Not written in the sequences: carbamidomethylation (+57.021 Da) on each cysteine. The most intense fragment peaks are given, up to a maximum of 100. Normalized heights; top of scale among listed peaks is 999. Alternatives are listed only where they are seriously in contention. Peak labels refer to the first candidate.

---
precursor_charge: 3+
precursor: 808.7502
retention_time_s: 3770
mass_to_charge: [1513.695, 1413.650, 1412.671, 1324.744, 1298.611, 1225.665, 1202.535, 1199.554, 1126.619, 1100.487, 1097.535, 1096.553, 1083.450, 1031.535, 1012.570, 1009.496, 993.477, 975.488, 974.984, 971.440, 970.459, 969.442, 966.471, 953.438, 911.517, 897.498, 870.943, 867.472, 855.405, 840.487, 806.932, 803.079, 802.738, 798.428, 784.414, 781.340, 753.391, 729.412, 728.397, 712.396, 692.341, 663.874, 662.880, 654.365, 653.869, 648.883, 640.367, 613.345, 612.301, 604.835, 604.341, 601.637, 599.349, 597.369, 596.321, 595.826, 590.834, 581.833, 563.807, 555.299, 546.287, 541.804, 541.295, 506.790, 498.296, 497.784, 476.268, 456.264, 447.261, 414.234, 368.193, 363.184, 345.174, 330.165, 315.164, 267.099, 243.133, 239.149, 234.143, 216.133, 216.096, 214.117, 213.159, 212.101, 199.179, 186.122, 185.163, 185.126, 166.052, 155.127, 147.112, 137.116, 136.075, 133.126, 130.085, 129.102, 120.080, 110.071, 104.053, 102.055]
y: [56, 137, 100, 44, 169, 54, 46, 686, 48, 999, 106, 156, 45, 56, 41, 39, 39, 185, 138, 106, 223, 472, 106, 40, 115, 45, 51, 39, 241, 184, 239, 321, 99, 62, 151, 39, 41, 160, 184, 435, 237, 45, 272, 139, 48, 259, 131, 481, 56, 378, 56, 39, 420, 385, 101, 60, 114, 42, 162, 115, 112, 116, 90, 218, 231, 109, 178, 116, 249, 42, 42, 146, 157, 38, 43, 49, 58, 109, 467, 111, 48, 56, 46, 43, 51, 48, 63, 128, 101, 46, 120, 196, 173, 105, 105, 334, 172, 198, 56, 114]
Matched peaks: immonium E = 102.055, immonium M = 104.053, b2-17(2+) = 120.080, y1-18 = 129.102, y1-17 = 130.085, immonium Y = 136.075, y1 = 147.112, LV-28 internal = 185.163, NV-28 internal = 186.122, LV internal = 213.159, NV internal = 214.117, TN internal = 216.096, y2-18 = 216.133, y2 = 234.143, b2-17 = 239.149, EL internal = 243.133, DKA internal = 315.164, SEI internal = 330.165, y3-18 = 345.174, y3 = 363.184, b3-17 = 368.193, VDKA internal = 414.234, b8-18(2+) = 447.261, b8(2+) = 456.264, y4 = 476.268, b9-18(2+) = 497.784, b4 = 498.296, b9(2+) = 506.790, b10-17(2+) = 555.299, b10(2+) = 563.807, b5 = 597.369, b11-18(2+) = 604.341, b11-17(2+) = 604.835, b11(2+) = 613.345, b12-18(2+) = 653.869, b12-17(2+) = 654.365, b12(2+) = 662.880, y6 = 692.341, b6 = 712.396, b13(2+) = 728.397, p-18(3+) = 802.738, p-17(3+) = 803.079, b7 = 840.487, y7 = 855.405, b8 = 911.517, b17-17(2+) = 966.471, y8 = 969.442, b17(2+) = 974.984, b17(2+) iso1 = 975.488, b9 = 1012.570, b18(2+) = 1031.535, y9-17 = 1083.450, y9 = 1100.487, b10 = 1126.619, y10 = 1199.554, b11 = 1225.665, y11 = 1298.611, b12 = 1324.744, y12 = 1412.671, y13 = 1513.695
First choice: VRELVDKATNVVMNYSEIESK 0.99
Precursor error: -3.2 ppm
Bonds covered: 16 of 20
From protein: Clathrin interactor 1 (CLINT1, Q14677)
Protein positions: 7-27
Protein's organism: Homo sapiens
Measured neutral mass: 2423.229 Da
Order not shown by the fragments: V1-L4, S16-E17

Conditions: The specimen is from Homo sapiens. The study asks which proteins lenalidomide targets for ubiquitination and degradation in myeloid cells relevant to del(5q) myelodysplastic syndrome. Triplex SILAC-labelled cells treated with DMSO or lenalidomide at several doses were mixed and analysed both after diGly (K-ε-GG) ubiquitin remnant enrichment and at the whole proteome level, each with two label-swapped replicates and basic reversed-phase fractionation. Sample conditions: extract: whole proteome; method: triplex SILAC (light/medium/heavy), basic reversed-phase fractionation, Q Exactive; silac mix: light lenalidomide 1 uM, medium lenalidomide 10 uM, heavy DMSO; fraction: 21. Protein cleavage by trypsin. For these spectra the fragmentation method was HCD.